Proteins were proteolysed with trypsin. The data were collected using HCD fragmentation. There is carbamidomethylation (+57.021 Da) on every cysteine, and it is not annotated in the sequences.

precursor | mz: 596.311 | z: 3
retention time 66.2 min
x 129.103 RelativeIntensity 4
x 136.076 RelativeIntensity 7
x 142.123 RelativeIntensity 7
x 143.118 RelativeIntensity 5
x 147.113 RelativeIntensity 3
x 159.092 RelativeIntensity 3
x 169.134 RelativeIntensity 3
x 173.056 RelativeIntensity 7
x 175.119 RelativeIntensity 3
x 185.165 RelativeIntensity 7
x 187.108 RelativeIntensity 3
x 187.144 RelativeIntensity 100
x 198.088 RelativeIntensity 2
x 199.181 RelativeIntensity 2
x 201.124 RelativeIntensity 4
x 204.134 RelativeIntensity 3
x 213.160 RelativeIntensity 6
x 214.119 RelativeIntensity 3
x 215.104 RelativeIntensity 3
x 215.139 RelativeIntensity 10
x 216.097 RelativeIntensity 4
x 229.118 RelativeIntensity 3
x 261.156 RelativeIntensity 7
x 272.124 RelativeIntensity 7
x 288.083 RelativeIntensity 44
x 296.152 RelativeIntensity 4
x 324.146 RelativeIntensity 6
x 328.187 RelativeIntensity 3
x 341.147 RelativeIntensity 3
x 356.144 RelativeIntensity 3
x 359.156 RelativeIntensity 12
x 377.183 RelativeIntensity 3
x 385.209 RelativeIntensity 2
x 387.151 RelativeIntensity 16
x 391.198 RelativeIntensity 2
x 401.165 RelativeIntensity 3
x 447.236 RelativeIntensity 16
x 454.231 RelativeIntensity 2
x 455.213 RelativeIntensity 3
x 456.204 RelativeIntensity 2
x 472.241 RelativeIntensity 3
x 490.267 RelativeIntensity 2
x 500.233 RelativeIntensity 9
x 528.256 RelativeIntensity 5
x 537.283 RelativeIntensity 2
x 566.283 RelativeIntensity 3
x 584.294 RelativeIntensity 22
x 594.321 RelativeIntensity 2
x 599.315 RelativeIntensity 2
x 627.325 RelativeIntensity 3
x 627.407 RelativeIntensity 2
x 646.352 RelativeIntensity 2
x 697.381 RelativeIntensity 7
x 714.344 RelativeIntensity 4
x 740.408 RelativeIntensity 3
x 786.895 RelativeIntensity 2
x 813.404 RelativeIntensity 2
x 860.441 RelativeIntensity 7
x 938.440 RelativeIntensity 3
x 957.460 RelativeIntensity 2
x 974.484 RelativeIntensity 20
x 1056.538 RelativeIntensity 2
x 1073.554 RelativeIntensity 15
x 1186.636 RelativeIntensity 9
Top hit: TIDGDVLVNYIHWGGK (firm, 99%)
PTMs: none
Formula: C82H123N21O24
Intensity explained: 80%
Bond coverage: 11 of 15
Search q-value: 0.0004
Measured neutral mass: 1785.911 Da
Specificity: one end was not made by the enzyme
Peak annotations: 147.113 is y1 +K, 204.134 is y2 +G, 261.156 is y3 +G, 447.236 is y4 +W, 584.294 is y5 +H, 697.381 is y6 +I, 860.441 is y7 +Y, 974.484 is y8 +N, 1073.554 is y9 +V, 537.283 is y9++, 1186.636 is y10 +L, 786.895 is y14++, 215.139 is b2 +TI, 129.103 is y1-H2O, 187.108 is y2-NH3, 957.460 is y8-NH3, 187.144 is a2, 173.056 is int DG, 185.165 is int VL-CO, 201.124 is int ID-CO, 213.160 is int VL, 214.119 is int VN, 215.104 is int DV, 229.118 is int ID, 272.124 is int GDV, 288.083 is int DGD, 296.152 is int HW-CO, 324.146 is int HW, 328.187 is int DVL, 377.183 is int VNY, 385.209 is int GDVL, 387.151 is int DGDV, 391.198 is int NYI, 401.165 is int IDGD, 490.267 is int LVNY, 528.256 is int NYIH, 136.076 is Imm-Y, 159.092 is Imm-W